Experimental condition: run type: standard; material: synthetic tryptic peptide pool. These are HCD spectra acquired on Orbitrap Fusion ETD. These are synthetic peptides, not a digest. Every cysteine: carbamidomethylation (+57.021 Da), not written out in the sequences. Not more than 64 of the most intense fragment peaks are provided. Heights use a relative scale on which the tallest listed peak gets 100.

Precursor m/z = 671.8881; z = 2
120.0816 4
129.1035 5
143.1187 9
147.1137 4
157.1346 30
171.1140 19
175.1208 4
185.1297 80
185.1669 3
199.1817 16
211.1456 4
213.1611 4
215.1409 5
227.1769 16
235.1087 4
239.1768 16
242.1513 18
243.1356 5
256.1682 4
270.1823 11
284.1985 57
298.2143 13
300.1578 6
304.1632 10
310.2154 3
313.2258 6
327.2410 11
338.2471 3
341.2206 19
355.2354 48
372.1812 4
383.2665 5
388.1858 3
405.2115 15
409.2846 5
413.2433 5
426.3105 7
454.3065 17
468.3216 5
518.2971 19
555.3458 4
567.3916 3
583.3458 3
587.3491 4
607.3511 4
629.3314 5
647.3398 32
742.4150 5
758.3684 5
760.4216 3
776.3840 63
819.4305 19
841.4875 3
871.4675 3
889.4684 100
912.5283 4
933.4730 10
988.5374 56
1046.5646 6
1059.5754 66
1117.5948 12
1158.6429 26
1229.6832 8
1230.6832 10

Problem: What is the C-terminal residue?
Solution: E (glutamate).

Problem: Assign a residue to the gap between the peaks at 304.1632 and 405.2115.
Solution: The residue mass of threonine (T) is 101.0477, which matches the gap of 101.0483.

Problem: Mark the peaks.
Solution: int AV-CO at 143.1187, a2 at 157.1346, int AV at 171.1140, b2 at 185.1297, int VL-CO at 185.1669, int VL at 213.1611, int IT at 215.1409, int AVA at 242.1513, int LE at 243.1356, int VAV at 270.1823, b3 at 284.1985, y2 at 304.1632, a4 at 327.2410, int AVAV at 341.2206, b4 at 355.2354, int LEE at 372.1812, int VAVL at 383.2665, y3-NH3 at 388.1858, y3 at 405.2115, int AVLE at 413.2433, a5 at 426.3105, b5 at 454.3065, y4 at 518.2971, b6 at 567.3916, y5-H2O at 629.3314, y5 at 647.3398, y6-H2O at 758.3684, y6 at 776.3840, y7 at 889.4684, y8 at 988.5374, y9 at 1059.5754, y10 at 1158.6429, y11 at 1229.6832, y11 iso1 at 1230.6832

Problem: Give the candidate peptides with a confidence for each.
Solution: IAVAVLEEITRE [0.99]